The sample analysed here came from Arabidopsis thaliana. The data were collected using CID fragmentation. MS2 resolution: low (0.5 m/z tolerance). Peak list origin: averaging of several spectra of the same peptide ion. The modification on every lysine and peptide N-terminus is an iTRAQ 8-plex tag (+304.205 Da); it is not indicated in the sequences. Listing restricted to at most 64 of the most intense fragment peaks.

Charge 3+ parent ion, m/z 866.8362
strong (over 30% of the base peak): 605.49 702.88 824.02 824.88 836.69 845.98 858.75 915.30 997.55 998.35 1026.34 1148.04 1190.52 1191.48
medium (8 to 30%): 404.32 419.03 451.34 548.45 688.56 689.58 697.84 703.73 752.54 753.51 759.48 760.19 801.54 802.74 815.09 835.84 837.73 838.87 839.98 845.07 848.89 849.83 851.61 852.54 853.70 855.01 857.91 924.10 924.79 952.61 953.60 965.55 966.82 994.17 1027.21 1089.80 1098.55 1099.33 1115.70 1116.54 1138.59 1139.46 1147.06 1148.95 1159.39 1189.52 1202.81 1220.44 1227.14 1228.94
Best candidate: VKPSSPAELESLM[Oxidation]GPK
Confidence: 0.99
Modifications: oxidation on M13; Monoisotopic mass: 2597.4867 Da; Share of listed intensity explained: 41%; Bond coverage: 9 of 15; Protein match: Glycine cleavage system H protein 1, mitochondrial (GDH1, P25855); Position in protein: 137-152; Residues the ladder does not order: P3-E8, S11-L12
Labelled peaks:
404.32,b1
419.03,b2(2+)
451.34,y1
548.45,y2
605.49,y3
702.88,b8(2+)
752.54,y4
753.51,y4+i
759.48,b9(2+)
815.09,b10-H2O(2+)
824.02,b10(2+)
836.69,b2
837.73,b2+i
858.75,b11-H2O(2+)
915.30,b12-H2O(2+)
924.10,b12(2+)
952.61,y6
953.60,y6+i
997.55,b13(2+)
1026.34,b14(2+)